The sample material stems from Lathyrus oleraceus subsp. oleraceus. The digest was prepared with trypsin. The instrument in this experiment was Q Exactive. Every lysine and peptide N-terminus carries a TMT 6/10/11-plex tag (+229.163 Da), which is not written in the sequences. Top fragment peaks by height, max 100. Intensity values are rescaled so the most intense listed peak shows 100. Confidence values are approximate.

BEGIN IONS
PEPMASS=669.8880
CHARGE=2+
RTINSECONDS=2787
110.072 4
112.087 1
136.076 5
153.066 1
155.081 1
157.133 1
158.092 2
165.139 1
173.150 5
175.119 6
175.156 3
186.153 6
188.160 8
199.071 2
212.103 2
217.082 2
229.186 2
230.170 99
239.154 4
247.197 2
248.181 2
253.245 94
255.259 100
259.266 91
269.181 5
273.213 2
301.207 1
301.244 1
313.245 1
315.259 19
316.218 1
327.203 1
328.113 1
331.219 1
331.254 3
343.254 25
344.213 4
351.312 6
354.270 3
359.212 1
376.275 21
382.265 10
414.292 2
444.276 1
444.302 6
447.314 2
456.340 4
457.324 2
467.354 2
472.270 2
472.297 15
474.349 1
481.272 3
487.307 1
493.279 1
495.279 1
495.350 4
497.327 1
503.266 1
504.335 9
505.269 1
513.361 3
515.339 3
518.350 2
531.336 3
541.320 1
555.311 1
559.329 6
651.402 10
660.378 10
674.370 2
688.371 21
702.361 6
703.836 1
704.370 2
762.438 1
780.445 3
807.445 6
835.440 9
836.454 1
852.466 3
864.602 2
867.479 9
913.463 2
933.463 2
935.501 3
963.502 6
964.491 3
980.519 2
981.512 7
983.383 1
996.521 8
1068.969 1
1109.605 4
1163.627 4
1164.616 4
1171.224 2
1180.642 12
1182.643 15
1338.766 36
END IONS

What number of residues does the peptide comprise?
The peptide has 7 residues.

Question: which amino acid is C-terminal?
Residue: lysine (K).

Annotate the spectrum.
376.275 → y1+ +K
504.335 → y2+ +Q
651.402 → y3+ +F
780.445 → y4+ +E
867.479 → y5+ +S
996.521 → y6+ +E
343.254 → b1+ +L
472.297 → b2+ +E
559.329 → b3+ +S
688.371 → b4+ +E
835.440 → b5+ +F
963.502 → b6+ +Q
487.307 → y2-NH3+
762.438 → y4-H2O+
541.320 → b3-H2O+
315.259 → a1+
444.302 → a2+
531.336 → a3+
660.378 → a4+
807.445 → a5+
935.501 → a6+
1338.766 → p+
230.170 → intact tag

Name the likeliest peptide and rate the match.
LESEFQK (confidence 0.99)

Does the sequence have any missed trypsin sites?
Zero missed sites.

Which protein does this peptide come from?
V-type proton ATPase subunit G (KIW84_061941, A0A9D4W3V5, Pisum sativum), residues 53 to 59.

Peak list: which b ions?
b1, b2, b3, b4, b5 and b6.